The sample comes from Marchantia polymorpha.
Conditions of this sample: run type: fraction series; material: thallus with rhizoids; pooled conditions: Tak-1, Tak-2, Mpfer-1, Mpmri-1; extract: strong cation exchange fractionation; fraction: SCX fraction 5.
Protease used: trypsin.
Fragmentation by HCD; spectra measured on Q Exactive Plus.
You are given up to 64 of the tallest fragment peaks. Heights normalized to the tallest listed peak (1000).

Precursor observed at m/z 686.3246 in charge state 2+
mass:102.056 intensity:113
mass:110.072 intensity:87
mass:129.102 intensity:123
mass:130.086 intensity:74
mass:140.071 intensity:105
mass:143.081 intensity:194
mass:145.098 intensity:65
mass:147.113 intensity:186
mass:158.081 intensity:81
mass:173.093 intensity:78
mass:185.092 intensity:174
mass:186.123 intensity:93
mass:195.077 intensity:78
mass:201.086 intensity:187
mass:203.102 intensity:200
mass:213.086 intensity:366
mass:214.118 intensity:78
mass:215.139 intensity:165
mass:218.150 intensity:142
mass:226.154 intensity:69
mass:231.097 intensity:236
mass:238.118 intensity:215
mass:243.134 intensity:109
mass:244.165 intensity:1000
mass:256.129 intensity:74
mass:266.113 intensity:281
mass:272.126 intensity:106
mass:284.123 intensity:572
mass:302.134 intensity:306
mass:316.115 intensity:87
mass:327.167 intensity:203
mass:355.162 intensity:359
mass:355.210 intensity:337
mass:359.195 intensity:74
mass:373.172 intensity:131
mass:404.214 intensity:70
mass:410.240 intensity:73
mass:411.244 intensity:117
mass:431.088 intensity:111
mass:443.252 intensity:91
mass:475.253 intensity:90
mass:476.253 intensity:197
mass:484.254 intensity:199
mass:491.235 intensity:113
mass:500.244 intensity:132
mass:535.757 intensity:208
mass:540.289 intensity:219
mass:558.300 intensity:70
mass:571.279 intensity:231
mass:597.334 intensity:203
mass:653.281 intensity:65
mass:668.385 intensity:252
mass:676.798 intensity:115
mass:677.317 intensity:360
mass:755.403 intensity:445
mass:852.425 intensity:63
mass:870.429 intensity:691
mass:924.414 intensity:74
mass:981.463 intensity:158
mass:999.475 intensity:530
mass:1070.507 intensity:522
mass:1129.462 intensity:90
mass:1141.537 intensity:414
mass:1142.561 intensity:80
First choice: ETAAEDSALEHAK [confident]
Modified residues: none | Chemical formula: C56H90N16O24 | Monoisotopic mass: 1370.6314 Da | Backbone bonds with an ion: 11 of 12 | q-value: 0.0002 | From protein: Uncharacterized protein (MARPO_0083s0092, A0A2R6WJV3) | Location: 396-408 | Organism: Marchantia polymorpha | Measured neutral mass: 1370.635 Da
Annotation: 147.113 y1+, 218.150 y2+, 355.210 y3+, 484.254 y4+, 597.334 y5+, 668.385 y6+, 755.403 y7+, 870.429 y8+, 999.475 y9+, 500.244 y9++, 1070.507 y10+, 535.757 y10++, 1141.537 y11+, 571.279 y11++, 231.097 b2+, 302.134 b3+, 373.172 b4+, 129.102 y1-H2O+, 130.086 y1-NH3+, 852.425 y8-H2O+, 981.463 y9-H2O+, 491.235 y9-H2O++, 213.086 b2-H2O+, 284.123 b3-H2O+, 355.162 b4-H2O+, 102.056 a1+, 203.102 a2+, 677.317 prec-H2O++, 143.081 internal-AA, 145.098 internal-TA-CO, 173.093 internal-TA, 201.086 internal-AE, 215.139 internal-LE-CO, 243.134 internal-LE, 272.126 internal-AAE, 316.115 internal-AED, 110.072 immonium H